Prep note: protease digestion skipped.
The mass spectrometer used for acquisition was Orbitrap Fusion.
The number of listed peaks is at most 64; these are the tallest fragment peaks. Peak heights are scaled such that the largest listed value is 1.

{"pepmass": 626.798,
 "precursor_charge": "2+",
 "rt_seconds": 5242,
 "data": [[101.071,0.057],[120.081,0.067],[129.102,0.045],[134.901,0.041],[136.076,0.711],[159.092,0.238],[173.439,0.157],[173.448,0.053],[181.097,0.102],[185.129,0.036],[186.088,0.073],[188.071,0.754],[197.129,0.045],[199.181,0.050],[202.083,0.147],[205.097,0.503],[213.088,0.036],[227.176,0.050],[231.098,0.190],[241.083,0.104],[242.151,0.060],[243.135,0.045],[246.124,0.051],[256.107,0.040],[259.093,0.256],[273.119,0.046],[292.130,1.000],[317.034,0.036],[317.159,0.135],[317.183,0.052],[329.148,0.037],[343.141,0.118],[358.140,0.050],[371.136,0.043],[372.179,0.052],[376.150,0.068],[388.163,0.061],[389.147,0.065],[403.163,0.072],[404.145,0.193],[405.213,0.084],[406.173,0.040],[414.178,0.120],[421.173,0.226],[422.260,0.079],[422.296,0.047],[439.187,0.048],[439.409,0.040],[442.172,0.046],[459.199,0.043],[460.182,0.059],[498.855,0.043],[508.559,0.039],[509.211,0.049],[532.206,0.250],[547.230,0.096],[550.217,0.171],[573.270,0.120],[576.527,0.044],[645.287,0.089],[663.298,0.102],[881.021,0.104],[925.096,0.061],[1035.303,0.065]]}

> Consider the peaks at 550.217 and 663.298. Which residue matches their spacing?
Observed difference: 113.081. Matching residue: leucine or isoleucine (L/I). Residue mass: 113.084.

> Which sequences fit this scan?
EEYQILANSW
Certainty: 0.99
Next best: none close

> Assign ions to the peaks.
| m/z | ion |
|---|---|
| 101.071 | immonium Q |
| 136.076 | immonium Y |
| 159.092 | immonium W |
| 185.129 | internal LA |
| 186.088 | internal AN |
| 199.181 | internal IL-CO |
| 202.083 | internal NS |
| 205.097 | y1 |
| 227.176 | internal IL |
| 231.098 | a2 |
| 241.083 | b2-H2O |
| 242.151 | internal QI |
| 259.093 | b2 |
| 273.119 | internal ANS |
| 292.130 | y2 |
| 388.163 | y3-H2O |
| 389.147 | y3-NH3 |
| 403.163 | internal EYQ-H2O |
| 404.145 | b3-H2O |
| 405.213 | internal YQI |
| 406.173 | y3 |
| 421.173 | internal EYQ |
| 459.199 | y4-H2O |
| 460.182 | y4-NH3 |
| 532.206 | b4-H2O |
| 550.217 | b4 |
| 573.270 | y5-NH3 |
| 645.287 | b5-H2O |
| 663.298 | b5 |

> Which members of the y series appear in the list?
y1, y2 and y3.

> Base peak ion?
The m/z 292.130 peak is y2, meaning the last 2 residues (SW), charge 1+.

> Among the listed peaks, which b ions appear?
b2, b4 and b5.

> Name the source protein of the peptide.
Dolichyl-diphosphooligosaccharide--protein glycosyltransferase subunit TUSC3 (TUSC3, Q13454), residues 107 to 116.